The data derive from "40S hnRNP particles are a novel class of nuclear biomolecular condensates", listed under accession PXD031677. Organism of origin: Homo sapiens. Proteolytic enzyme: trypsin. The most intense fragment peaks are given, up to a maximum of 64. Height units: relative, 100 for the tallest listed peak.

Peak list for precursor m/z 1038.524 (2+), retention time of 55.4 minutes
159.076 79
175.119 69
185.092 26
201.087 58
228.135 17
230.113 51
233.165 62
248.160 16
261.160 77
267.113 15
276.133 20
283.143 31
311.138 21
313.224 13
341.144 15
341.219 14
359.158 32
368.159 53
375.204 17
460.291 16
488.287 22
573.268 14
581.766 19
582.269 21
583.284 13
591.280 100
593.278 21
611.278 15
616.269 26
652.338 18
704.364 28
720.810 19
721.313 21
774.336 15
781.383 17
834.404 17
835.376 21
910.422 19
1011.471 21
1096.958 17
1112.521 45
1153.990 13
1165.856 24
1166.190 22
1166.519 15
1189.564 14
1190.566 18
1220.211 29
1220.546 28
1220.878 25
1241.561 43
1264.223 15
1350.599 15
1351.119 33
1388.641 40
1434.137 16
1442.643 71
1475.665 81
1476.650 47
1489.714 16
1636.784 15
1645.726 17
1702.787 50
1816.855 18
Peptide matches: {"LFIGGLSFETTEESLRNY": "90%"}
PTMs: none | Calculated mass: 2075.0211 Da | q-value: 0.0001 | From protein: Heterogeneous nuclear ribonucleoproteins A2/B1 (HNRNPA2B1, P22626) | Location: 23-40 | Organism: Homo sapiens | Termini: one end was not made by the enzyme | Stretches of unproven order: L1-F2, S14-Y18
Assignments: 1475.665 [y12] | 261.160 [b2] | 233.165 [a2] | 1702.787 [y15] | 1112.521 [y9] | 1241.561 [y10] | 1388.641 [y11] | 488.287 [b5] | 1011.471 [y8] | 910.422 [y7] | 652.338 [y5] | 228.135 [int(IGG)] | 781.383 [y6] | 375.204 [int(FIGG)] | 460.291 [a5] | 341.219 [int(IGGL)]